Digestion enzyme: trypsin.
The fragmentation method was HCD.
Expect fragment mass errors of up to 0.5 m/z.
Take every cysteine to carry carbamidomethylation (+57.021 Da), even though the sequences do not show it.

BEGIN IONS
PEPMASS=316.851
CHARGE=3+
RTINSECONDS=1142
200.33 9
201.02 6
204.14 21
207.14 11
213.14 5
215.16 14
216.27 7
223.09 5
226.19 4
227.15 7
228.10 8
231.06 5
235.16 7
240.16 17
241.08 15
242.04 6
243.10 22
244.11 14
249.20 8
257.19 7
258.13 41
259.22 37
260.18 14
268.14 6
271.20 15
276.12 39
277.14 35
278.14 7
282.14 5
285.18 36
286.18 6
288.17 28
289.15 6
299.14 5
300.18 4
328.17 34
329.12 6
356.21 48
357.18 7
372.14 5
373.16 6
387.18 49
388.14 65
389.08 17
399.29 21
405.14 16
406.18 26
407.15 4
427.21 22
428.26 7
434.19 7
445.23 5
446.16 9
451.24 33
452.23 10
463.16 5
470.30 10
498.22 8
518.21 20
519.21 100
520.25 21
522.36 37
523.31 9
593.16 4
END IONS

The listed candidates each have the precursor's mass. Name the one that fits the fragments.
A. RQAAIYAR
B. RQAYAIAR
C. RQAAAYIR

C (RQAAAYIR).

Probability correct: 0.99
Peak annotations: 288.17: y2 +IR, 451.24: y3 +Y, 522.36: y4 +A, 285.18: b2 +RQ, 356.21: b3 +A, 427.21: b4 +A, 498.22: b5 +A, 388.14: b7^2 +YI, 271.20: y2-17, 434.19: y3-17, 268.14: b2-17, 257.19: a2, 328.17: a3, 357.18: b3 iso1, 428.26: b4 iso1, 452.23: y3 iso1, 523.31: y4 iso1